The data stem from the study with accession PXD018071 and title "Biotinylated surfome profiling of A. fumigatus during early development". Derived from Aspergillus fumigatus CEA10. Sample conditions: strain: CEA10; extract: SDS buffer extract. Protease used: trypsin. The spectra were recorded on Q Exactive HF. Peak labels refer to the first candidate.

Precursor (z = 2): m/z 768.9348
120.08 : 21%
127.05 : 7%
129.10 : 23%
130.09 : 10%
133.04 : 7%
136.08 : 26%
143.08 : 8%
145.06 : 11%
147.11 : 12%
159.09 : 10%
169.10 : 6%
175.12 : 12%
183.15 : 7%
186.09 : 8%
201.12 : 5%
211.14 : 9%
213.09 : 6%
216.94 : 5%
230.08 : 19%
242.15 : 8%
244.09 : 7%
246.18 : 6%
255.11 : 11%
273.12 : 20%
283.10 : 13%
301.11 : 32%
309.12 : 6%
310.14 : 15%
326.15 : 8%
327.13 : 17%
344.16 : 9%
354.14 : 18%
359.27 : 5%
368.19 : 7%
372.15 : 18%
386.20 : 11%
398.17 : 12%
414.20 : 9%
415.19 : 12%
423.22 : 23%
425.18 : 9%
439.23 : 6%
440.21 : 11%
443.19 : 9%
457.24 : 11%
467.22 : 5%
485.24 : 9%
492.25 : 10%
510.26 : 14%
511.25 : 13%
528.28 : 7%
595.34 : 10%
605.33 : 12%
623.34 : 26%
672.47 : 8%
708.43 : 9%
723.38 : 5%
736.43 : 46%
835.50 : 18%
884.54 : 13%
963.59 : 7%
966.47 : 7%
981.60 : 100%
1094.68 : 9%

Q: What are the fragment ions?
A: 129.10 y1-18, 130.09 y1-17, 143.08 b2, 147.11 y1, 186.09 int(GGA), 230.08 int(N[Deamidated]GG), 242.15 int(GAL), 244.09 int(AN[Deamidated]G), 246.18 y2, 301.11 int(AN[Deamidated]GG), 310.14 int(PPD), 344.16 a5, 354.14 b5-18, 359.27 y3, 372.15 b5, 415.19 a6, 423.22 int(LPPD), 425.18 b6-18, 443.19 b6, 623.34 int(PPDLSL), 672.47 y6, 884.54 y8, 963.59 y9-18, 981.60 y9, 1094.68 y10

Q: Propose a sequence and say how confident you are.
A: AAN[Deamidated]GGALPPDLSLIVK - 95%